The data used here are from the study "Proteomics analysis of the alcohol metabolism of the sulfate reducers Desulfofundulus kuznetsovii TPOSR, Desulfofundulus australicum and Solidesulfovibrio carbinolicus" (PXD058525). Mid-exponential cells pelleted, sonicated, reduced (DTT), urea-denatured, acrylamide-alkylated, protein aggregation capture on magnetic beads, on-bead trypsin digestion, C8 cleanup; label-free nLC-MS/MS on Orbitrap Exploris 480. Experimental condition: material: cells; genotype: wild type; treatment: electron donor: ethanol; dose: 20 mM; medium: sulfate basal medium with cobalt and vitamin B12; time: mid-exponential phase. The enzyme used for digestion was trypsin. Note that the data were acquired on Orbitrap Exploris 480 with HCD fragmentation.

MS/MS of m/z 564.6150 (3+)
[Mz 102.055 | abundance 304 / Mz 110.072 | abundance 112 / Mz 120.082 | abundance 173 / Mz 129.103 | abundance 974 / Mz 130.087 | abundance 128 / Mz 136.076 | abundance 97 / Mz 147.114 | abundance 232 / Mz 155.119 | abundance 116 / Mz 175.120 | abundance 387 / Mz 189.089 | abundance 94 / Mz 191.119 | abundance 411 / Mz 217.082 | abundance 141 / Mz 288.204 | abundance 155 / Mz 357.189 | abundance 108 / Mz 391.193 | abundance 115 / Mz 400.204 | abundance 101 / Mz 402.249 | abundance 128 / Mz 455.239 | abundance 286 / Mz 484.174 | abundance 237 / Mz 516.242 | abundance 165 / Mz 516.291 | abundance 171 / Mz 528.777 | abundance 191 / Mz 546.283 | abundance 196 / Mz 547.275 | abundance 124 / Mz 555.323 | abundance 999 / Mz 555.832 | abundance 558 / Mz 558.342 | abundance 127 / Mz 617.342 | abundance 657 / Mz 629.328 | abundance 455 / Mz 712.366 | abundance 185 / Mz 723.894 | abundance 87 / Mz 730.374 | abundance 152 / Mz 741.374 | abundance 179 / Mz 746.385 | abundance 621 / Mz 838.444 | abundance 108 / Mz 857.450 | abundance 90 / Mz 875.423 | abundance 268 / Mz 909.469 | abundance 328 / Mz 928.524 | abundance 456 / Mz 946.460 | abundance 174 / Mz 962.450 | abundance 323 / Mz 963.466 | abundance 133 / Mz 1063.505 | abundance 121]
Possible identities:
#1 KNSDALTSEETNNIR: 99%
PTMs: none
Molecular formula: C67H114N22O29
Monoisotopic mass: 1690.8122 Da
Precursor mass error: +6.5 ppm
Share of listed intensity explained: 39%
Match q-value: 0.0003
From protein: Small ribosomal subunit protein uS13 (rpsM, A0A4P6HQJ0)
Protein positions: 43-57
Specificity: one end was not made by the enzyme
Peak labels: 102.055 imm(E); 175.120 y1; 288.204 y2; 400.204 b8-18(2+); 402.249 y3; 516.242 b5; 516.291 y4; 617.342 y5; 629.328 b6; 712.366 b7-18; 730.374 b7; 746.385 y6; 875.423 y7; 946.460 b9; 962.450 y8; 1063.505 y9